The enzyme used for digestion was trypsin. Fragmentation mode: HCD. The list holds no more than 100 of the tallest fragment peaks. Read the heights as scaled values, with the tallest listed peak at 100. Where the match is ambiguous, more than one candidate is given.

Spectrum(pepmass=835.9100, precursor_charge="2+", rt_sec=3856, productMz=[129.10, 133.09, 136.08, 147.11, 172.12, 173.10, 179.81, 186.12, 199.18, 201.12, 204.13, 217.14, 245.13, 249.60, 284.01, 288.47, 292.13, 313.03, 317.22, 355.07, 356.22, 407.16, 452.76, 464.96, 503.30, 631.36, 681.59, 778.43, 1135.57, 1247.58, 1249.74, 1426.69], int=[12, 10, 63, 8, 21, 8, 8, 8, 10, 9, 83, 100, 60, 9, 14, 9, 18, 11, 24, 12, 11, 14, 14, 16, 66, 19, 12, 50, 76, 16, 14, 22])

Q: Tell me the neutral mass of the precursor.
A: 1669.805 Da, found by subtracting 1.00728 from the m/z and multiplying the difference by 2.

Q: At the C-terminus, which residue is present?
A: The residue is lysine (K).

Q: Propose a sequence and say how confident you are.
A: MLYQDELFQWLGK
Assignment confidence: strong

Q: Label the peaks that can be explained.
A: 147.11 is y1, 204.13 is y2, 317.22 is y3, 503.30 is y4, 631.36 is y5, 778.43 is y6, 1135.57 is y9, 1426.69 is y11, 245.13 is b2, 129.10 is y1-H2O, 186.12 is y2-H2O, 217.14 is a2, 292.13 is internal-YQ, 407.16 is internal-YQD, 136.08 is Imm-Y

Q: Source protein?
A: Thyrotropin-releasing hormone-degrading ectoenzyme (TRHDE, Q9UKU6), residues 1053 to 1065.

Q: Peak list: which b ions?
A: b2.

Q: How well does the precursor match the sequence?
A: The calculated m/z is 835.9160, so the error is -7.2 ppm.

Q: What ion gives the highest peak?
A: You are looking at a2 at m/z 217.14, which corresponds to the first 2 residues (ML), charge 1+, minus CO.